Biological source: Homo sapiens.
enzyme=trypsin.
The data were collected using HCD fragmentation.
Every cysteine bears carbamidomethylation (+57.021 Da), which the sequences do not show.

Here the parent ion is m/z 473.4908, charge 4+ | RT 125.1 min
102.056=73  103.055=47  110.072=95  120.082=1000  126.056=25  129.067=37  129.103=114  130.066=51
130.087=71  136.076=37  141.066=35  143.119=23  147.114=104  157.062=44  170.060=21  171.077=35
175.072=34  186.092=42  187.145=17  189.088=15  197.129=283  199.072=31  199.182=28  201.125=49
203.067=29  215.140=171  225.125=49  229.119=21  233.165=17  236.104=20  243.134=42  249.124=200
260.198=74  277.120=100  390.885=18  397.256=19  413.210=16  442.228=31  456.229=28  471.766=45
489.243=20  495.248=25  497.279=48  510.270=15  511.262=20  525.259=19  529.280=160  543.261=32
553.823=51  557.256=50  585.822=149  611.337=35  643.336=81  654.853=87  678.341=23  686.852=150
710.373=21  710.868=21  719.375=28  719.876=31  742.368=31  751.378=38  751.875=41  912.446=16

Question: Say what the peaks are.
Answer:
- 147.11: y1
- 260.20: y2
- 397.26: y3
- 471.77: y7++
- 529.28: y8++
- 585.82: y9++
- 390.89: y9+++
- 643.34: y10++
- 686.85: y11++
- 751.38: y12++
- 243.13: b2
- 129.10: y1-H2O
- 130.09: y1-NH3
- 497.28: y8-CH4SO++
- 553.82: y9-CH4SO++
- 611.34: y10-CH4SO++
- 654.85: y11-CH4SO++
- 678.34: y11-NH3++
- 719.38: y12-CH4SO++
- 742.37: y12-H2O++
- 225.13: b2-H2O
- 102.06: a1
- 215.14: a2
- 175.07: int(SD-CO)
- 201.13: int(DL-CO)
- 203.07: int(SD)
- 229.12: int(DL)
- 249.12: int(FE-CO)
- 277.12: int(FE)
- 110.07: immonium H
- 120.08: immonium F
- 719.88: y12-CH4SO++ 13C
- 751.88: y12++ 13C

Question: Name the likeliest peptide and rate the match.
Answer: ELFESDLDRIM[Oxidation]EHIK (99%)

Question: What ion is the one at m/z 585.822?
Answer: The signal at m/z 585.822 corresponds to y9++, namely the last 9 residues (LDRIMEHIK), charge 2+.

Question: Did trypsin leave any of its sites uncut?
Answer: 1 missed, following R9.

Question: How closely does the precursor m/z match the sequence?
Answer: The theoretical value, m/z 473.4871, yields a relative error of +7.8 ppm.

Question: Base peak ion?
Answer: m/z 120.082 is assigned as immonium F, that is, the immonium ion of phenylalanine.